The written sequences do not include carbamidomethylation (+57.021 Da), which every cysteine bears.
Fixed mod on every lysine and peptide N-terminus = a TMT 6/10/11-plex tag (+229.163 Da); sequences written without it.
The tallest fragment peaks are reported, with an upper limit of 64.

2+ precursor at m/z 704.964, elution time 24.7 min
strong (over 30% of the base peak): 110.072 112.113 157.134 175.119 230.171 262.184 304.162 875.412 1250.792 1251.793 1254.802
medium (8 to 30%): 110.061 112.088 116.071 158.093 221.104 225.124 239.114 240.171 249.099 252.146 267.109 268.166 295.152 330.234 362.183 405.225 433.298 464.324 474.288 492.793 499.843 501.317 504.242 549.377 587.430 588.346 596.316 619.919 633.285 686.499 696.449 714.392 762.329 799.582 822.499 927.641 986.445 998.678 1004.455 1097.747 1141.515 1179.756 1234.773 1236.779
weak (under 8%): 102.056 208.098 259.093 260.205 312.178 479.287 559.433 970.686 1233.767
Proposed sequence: KVLQAVHR (prob. 99%)
PTMs: only the fixed ones
Matched intensity: 39%
Cleavages seen: 7 of 7
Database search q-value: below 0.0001
Source protein: Reticulon-2 (Rtn2, O70622)
Residues the ladder does not order: none
Ion assignments:
- y1, 175.119
- y2, 312.178
- y7, 822.499
- b1, 587.430
- b2, 686.499
- b3, 799.582
- b4, 927.641
- b4++, 464.324
- b5, 998.678
- b5++, 499.843
- b6, 1097.747
- b6++, 549.377
- y1-NH3, 158.093
- y2-NH3, 295.152
- a1, 559.433
- a5, 970.686
- p-NH3++, 696.449
- imm H, 110.072
- imm R-NH3, 112.088
- tag ion, 230.171

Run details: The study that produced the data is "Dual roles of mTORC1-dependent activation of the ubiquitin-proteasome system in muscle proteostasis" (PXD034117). The specimen is from Mus musculus. Recorded for this sample: material: skeletal muscle. Digestion of the proteins employed trypsin. Instrument = Q Exactive HF.